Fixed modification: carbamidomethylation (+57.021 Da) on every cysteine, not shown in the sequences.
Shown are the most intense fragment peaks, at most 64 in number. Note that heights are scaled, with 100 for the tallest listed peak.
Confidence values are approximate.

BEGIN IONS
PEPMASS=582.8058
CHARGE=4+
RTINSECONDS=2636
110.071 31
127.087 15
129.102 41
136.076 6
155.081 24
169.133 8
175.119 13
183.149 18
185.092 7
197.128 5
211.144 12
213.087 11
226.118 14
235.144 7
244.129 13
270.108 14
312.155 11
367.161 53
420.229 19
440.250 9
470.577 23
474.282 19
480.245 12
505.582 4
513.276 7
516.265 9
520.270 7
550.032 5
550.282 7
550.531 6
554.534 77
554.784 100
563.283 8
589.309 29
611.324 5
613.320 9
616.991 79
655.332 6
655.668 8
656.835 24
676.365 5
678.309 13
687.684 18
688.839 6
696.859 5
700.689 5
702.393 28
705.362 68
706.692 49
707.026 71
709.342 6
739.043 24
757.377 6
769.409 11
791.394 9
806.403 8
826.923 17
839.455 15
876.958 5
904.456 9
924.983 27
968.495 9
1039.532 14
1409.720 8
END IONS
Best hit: LPGPDPVDKPSSVAEHLDWLR (prob. 99%)
Theoretical neutral mass: 2327.1910 Da
Matched intensity: 86%
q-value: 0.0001
Protein match: Methyltransferase domain-containing protein (OHA16_01760, A0ABZ1TVB6)
Residues whose order the peaks leave open: P6-V7, S12-V13, W19-L20
Peak annotations: 175.119: y1 | 474.282: y3 | 589.309: y4 | 702.393: y5 | 839.455: y6 | 420.229: y6++ | 968.495: y7 | 1039.532: y8 | 520.270: y8++ | 613.320: y10++ | 656.835: y11++ | 1409.720: y12 | 705.362: y12++ | 470.577: y12+++ | 769.409: y13++ | 513.276: y13+++ | 826.923: y14++ | 924.983: y16++ | 616.991: y16+++ | 655.332: y17+++ | 687.684: y18+++ | 706.692: y19+++ | 739.043: y20+++ | 554.534: y20++++ | 211.144: b2 | 480.245: b5 | 676.365: b7 | 791.394: b8 | 183.149: a2 | 127.087: internal-PG-CO | 155.081: internal-PG | 169.133: internal-PV-CO | 185.092: internal-PS | 197.128: internal-PV | 213.087: internal-PD | 244.129: internal-DK | 270.108: internal-GPD | 312.155: internal-DPV | 367.161: internal-PGPD | 440.250: internal-PVDK | 563.283: internal-PGPDPV | 110.071: immonium H | 554.784: y20++++ isotope | 655.668: y17+++ isotope | 707.026: y19+++ isotope

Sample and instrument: Proteins were digested with trypsin. Precursors were fragmented using HCD; instrument: Orbitrap Exploris 480.